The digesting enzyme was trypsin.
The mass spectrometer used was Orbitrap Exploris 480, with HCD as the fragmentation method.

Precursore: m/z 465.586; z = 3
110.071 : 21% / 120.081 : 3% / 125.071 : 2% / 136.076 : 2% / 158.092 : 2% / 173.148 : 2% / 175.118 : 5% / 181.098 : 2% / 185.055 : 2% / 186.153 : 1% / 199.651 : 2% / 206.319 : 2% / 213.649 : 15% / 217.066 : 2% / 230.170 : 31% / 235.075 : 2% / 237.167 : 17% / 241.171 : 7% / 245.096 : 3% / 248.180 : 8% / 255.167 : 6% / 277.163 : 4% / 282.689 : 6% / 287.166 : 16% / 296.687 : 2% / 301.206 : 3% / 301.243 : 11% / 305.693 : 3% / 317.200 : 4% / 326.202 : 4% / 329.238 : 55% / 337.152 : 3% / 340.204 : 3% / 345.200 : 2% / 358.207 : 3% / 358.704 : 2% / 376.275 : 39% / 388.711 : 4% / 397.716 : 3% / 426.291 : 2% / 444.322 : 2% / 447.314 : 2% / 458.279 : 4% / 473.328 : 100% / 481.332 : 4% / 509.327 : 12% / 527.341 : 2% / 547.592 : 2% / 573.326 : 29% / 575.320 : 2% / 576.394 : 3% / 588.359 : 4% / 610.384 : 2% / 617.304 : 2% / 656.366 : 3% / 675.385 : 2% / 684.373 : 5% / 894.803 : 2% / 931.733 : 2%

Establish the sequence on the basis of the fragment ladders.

The precursor at m/z 465.586, charge 3+, has a neutral mass of 1393.736 Da.

y series | from C-terminus | start H2O + H+ (19.018):
y1 376.275: +357.257 = K(+229.16)
y2 473.328: +97.053 = P
y3 588.359: +115.031 = D
y4 675.385: +87.026 = S
MH+ - last y ion: 719.36 = a gap of unknown composition

Reading from the N-terminal end, the b series starts at a proton (1.007):
b1 329.238: +328.231 = V with the terminal +229.16
b2 426.291: +97.053 = P
b3 573.326: +147.035 = M(+15.99)

b 573.326 plus y 675.385 differs from the neutral mass plus two protons by 147.04 = M(+15.99)

The spectrum matches (+229.16)-VPM(+15.99)M(+15.99)SDPK(+229.16), whose calculated mass is 1393.735 Da.

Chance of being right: 99%
Fragment ions: 217.066 -> int. M(+15.99)S-H2O, 230.170 -> intact tag, 235.075 -> int. M(+15.99)S, 237.167 -> y2²⁺, 245.096 -> int. PM(+15.99), 301.243 -> a1, 329.238 -> b1, 376.275 -> y1, 426.291 -> b2, 473.328 -> y2, 509.327 -> b3-CH4SO, 573.326 -> b3, 588.359 -> y3, 656.366 -> b4-CH4SO, 675.385 -> y4